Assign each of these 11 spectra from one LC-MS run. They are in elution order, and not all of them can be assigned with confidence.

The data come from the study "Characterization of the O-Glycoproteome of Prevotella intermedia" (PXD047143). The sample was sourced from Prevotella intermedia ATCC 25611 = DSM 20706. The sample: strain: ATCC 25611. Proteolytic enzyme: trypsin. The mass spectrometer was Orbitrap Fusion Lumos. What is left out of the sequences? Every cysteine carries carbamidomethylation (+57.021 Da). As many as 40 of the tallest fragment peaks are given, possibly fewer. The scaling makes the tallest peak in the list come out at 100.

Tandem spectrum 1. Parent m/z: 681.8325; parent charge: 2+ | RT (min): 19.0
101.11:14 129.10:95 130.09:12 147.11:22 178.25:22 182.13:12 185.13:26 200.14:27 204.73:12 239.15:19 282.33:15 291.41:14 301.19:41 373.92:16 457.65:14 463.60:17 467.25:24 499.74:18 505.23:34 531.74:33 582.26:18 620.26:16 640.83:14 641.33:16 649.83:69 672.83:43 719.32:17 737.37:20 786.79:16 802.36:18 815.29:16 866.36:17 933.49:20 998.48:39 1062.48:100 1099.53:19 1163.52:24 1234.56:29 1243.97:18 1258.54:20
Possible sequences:
1) KATPVM(+15.99)VDDNEK, probability 99%
Intensity explained: 69%; Order taken from the database: P4-V5, D9-E11
Peak labels: 1062.48: y9 | 129.10: y1-18 | 649.83: precursor-64^2 | 672.83: precursor-18^2 | 301.19: b3 | 998.48: y9-64 | 505.23: y4 | 531.74: y9^2 | 1234.56: y11 | 200.14: b2 | 1163.52: y10 | 147.11: y1 | 1099.53: y10-64 | 802.36: y7-64 | 582.26: y10^2 | 499.74: y9-64^2 | 719.32: y6 | 866.36: y7 | 620.26: y5 | 101.11: a1 | 182.13: b2-18 | 130.09: y1-17

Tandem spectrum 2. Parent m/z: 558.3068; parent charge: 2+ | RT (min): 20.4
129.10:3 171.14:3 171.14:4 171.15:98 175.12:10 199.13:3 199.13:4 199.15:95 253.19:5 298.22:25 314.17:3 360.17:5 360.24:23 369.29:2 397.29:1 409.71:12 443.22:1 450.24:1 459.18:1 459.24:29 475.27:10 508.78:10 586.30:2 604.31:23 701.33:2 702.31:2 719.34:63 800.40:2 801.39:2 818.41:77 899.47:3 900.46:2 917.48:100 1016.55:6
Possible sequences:
1) VVVVDEN(+0.98)GKR, probability 99%
Intensity explained: 96%; Order taken from the database: G8-K9
Peak labels: 917.48: y8 | 171.15: a2 | 199.15: b2 | 818.41: y7 | 719.34: y6 | 459.24: y8^2 | 298.22: b3 | 360.24: y3 | 604.31: y5 | 409.71: y7^2 | 175.12: y1 | 508.78: y9^2 | 475.27: y4 | 1016.55: y9 | 360.17: y6^2 | 314.17: int. VVD | 899.47: y8-18 | 900.46: y8-17 | 701.33: y6-18 | 800.40: y7-18 | 586.30: y5-18 | 369.29: a4 | 702.31: y6-17 | 450.24: y8-18^2 | 443.22: int. VVDE | 397.29: b4

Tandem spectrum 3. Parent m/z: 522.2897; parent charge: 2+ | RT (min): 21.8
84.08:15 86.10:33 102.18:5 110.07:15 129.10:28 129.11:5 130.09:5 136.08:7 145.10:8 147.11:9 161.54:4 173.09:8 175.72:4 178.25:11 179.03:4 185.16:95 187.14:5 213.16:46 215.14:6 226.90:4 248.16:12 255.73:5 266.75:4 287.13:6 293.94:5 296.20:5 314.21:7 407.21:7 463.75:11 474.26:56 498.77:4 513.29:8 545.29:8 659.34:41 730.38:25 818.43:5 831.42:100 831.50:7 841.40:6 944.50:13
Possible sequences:
1) VLTANAPETK, probability 99%
Intensity explained: 85%; Order taken from the database: P7-E8
Peak labels: 831.42: y8 | 185.16: a2 | 474.26: y4 | 213.16: b2 | 659.34: y6 | 86.10: imm L/I | 129.10: y1-18 | 730.38: y7 | 84.08: imm K-17 | 944.50: y9 | 248.16: y2 | 463.75: y9-18^2 | 147.11: y1 | 173.09: int. TA | 145.10: int. TA-28 | 545.29: y5 | 513.29: precursor-18^2 | 314.21: b3 | 407.21: y8-18^2 | 215.14: int. LT | 287.13: int. TAN | 130.09: y1-17 | 187.14: int. LT-28 | 296.20: b3-18

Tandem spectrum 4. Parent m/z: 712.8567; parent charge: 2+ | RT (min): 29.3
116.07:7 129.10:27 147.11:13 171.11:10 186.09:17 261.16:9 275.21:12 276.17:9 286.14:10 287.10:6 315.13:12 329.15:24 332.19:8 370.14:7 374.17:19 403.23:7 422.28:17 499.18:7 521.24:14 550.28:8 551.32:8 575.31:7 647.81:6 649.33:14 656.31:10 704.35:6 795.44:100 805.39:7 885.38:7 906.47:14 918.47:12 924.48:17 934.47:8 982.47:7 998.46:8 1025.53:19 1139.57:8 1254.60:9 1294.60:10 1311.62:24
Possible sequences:
1) IGDNTEPFEFKK, probability 99%
Intensity explained: 70%; Order taken from the database: P7-F8
Peak labels: 795.44: y6 | 129.10: y1-18 | 1311.62: y11 | 1025.53: y8 | 374.17: int. EPF | 924.48: y7 | 422.28: y3 | 906.47: y7-18 | 649.33: int. PFEFK | 521.24: int. PFEF | 147.11: y1 | 275.21: y2 | 286.14: b3 | 1294.60: y11-17 | 656.31: y11^2 | 171.11: b2 | 1254.60: y10 | 276.17: int. FK | 1139.57: y9 | 551.32: y4 | 704.35: precursor-17^2 | 647.81: y11-17^2 | 287.10: int. GDN

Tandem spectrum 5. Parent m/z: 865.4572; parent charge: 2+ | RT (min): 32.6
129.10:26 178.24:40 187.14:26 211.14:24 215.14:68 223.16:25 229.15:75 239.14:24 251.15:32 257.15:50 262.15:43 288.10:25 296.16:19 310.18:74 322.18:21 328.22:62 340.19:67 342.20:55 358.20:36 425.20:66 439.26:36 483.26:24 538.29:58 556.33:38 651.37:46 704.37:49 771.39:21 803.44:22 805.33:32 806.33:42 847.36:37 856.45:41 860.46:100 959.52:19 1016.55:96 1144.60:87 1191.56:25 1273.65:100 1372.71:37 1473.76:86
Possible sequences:
1) (+42.01)-TITVEQGVGVGETNRK, probability 85%
Intensity explained: 57%; Order taken from the database: T1-I2, G11-K16
Peak labels: 1273.65: y12 | 860.46: y8 | 1016.55: y10 | 1144.60: y11 | 1473.76: y14 | 229.15: a2 | 215.14: int. IT | 340.19: b3-18 | 257.15: b2 | 704.37: y6 | 856.45: precursor-18^2 | 1372.71: y13 | 358.20: b3 | 439.26: b4-18 | 187.14: int. IT-28 | 129.10: y1-18 | 239.14: b2-18 | 803.44: y7 | 771.39: b7 | 959.52: y9

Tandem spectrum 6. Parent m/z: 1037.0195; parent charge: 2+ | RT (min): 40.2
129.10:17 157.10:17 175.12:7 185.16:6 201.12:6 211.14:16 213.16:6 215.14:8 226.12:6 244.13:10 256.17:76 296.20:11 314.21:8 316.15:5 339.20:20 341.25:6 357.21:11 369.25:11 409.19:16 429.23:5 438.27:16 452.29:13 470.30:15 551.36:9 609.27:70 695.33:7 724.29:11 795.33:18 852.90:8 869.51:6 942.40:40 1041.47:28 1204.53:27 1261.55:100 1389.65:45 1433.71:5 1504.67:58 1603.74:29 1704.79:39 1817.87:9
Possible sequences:
1) GVVITVDKGYVFADAEAM(+31.99)R, probability 90%
Intensity explained: 91%; Order taken from the database: G1-V2, A15-E16, A17-M18
Peak labels: 1261.55: y11 | 256.17: b3 | 609.27: y5 | 1504.67: y13 | 1389.65: y12 | 942.40: y8 | 1704.79: y15 | 1603.74: y14 | 1041.47: y9 | 1204.53: y10 | 795.33: y7 | 129.10: a2 | 157.10: b2 | 409.19: y3 | 470.30: b5 | 452.29: b5-18 | 296.20: int. VIT-18 | 724.29: y6 | 369.25: b4 | 244.13: int. DK | 1817.87: y16 | 551.36: b6-18 | 852.90: y15^2 | 215.14: int. IT | 314.21: int. VIT | 175.12: y1 | 695.33: y12^2 | 341.25: a4 | 185.16: int. VI-28 | 201.12: int. TV | 869.51: b9 | 213.16: int. VI | 316.15: int. TVD | 429.23: int. ITVD

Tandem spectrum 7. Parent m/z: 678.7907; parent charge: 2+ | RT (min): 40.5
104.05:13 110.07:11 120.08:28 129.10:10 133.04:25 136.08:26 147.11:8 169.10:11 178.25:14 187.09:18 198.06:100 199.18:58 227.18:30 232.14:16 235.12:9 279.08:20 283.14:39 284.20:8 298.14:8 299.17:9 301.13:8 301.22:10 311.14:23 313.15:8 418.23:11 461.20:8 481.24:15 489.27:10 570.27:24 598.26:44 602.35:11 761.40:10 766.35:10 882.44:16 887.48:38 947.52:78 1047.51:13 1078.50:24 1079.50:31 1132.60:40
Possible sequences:
1) M(+15.99)MPAEYHPAFF, probability 25%
2) MM(+15.99)PAEYHPAFF, probability 15%
Localization is not certain.
Peak labels (best match): 1079.50: y9 iso1 | 120.08: imm F | 136.08: imm Y | 1078.50: y9 | 279.08: b2 | 481.24: y4 | 104.05: imm M | 110.07: imm H | 313.15: y2

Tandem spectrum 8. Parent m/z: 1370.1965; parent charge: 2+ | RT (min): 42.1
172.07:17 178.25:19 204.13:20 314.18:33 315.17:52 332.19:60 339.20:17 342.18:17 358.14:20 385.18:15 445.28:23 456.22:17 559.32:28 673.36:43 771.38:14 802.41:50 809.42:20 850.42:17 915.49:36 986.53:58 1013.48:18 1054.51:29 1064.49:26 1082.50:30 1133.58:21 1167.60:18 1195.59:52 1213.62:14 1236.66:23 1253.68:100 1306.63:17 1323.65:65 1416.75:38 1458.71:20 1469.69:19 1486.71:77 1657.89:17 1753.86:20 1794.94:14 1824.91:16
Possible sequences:
1) GNVNAWLTSHLQYPAVAIENNIQGK at M+2, probability 75%
2) GNVN(+0.98)AWLTSHLQYPAVAIENNIQGK at M+1, probability 5%
3) GNVNAWLTSHLQ(+0.98)YPAVAIENNIQGK at M+1, probability 5%
Either deamidation, or the instrument picked a heavier isotope.
Peak labels (best match): 1253.68: y12 | 332.19: y3 | 986.53: y9 | 315.17: y3-17 | 802.41: y7 | 673.36: y6 | 1416.75: y13 | 915.49: y8 | 314.18: y3-18 | 559.32: y5 | 445.28: y4 | 1236.66: y12-17 | 358.14: int. ENN | 204.13: y2 | 456.22: b5 | 172.07: b2 | 339.20: int. PAVA | 342.18: int. NNI | 1657.89: y15 | 385.18: b4 | 1794.94: y16

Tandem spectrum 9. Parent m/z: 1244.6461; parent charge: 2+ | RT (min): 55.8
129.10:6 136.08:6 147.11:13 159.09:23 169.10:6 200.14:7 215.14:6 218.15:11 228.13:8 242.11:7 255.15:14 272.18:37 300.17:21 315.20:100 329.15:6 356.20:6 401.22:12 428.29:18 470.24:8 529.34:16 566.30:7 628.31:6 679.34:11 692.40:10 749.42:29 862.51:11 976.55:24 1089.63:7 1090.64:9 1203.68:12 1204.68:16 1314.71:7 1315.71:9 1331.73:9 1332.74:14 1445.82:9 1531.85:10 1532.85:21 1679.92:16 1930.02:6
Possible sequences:
1) WLTSASYFSLQN(+0.98)INLGYTLPAK, probability 65%
2) WLTSASYFSLQ(+0.98)NINLGYTLPAK, probability 25%
Localization is not certain.
Peak labels (best match): 315.20: y3 | 272.18: a2 | 749.42: y7 | 976.55: y9 | 159.09: imm W | 300.17: b2 | 428.29: y4 | 529.34: y5 | 147.11: y1 | 401.22: b3 | 862.51: y8 | 218.15: y2 | 692.40: y6 | 1090.64: y10 iso1 | 1315.71: y12-18 iso1 | 228.13: int. IN | 470.24: b4-18 | 1089.63: y10 | 1314.71: y12-18 | 200.14: y2-18 | 169.10: int. PA | 136.08: imm Y | 129.10: y1-18 | 215.14: int. LT | 1930.02: y17 | 628.31: b6-18

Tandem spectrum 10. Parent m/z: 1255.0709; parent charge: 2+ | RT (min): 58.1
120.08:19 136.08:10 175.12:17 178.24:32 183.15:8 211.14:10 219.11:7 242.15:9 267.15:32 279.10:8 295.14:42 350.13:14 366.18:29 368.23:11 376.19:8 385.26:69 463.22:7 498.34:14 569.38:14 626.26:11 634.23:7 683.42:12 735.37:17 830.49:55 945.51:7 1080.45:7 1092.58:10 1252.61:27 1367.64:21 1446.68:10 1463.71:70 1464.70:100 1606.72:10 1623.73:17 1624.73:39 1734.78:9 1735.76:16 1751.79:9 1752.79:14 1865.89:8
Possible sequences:
1) FFAYDLQCPN(+0.98)CFDFNALPIR, probability 95%
Intensity explained: 79%; Order taken from the database: Y4-L6, P18-I19
Peak labels: 1464.70: y12 | 385.26: y3 | 830.49: y7 | 295.14: b2 | 1624.73: y13 | 267.15: a2 | 366.18: b3 | 1252.61: y10 | 1367.64: y11 | 120.08: imm F | 175.12: y1 | 1735.76: y14-17 | 569.38: y5 | 350.13: int. AYD | 1752.79: y14 | 498.34: y4 | 683.42: y6 | 368.23: y3-17 | 626.26: b5-18 | 1092.58: y9 | 211.14: int. LP | 1606.72: y13-18 | 136.08: imm Y | 1446.68: y12-18 | 1734.78: y14-18 | 242.15: int. LQ | 279.10: int. YD | 183.15: int. LP-28 | 945.51: y8 | 463.22: int. AYDL | 219.11: int. FA

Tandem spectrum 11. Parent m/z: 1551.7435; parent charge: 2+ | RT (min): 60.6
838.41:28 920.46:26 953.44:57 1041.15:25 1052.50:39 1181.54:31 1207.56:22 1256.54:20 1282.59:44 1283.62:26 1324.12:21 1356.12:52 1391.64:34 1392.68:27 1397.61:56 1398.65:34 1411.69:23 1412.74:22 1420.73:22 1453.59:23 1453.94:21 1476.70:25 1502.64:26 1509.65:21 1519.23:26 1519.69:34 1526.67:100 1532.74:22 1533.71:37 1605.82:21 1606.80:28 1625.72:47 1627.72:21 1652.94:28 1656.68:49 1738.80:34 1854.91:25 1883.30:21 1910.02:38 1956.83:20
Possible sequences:
1) YGLAPEAVAMTEQLVEDTEVDTDQFATR at M+3, probability 90%
Intensity explained: 36%; Order taken from the database: Y1-Q13, T22-R28
Peak labels: 1526.67: y13 | 953.44: y8 | 1397.61: y12 | 1625.72: y14 | 1282.59: y11 | 1052.50: y9 | 1738.80: y15 | 1181.54: y10 | 838.41: y7 | 1509.65: y13-17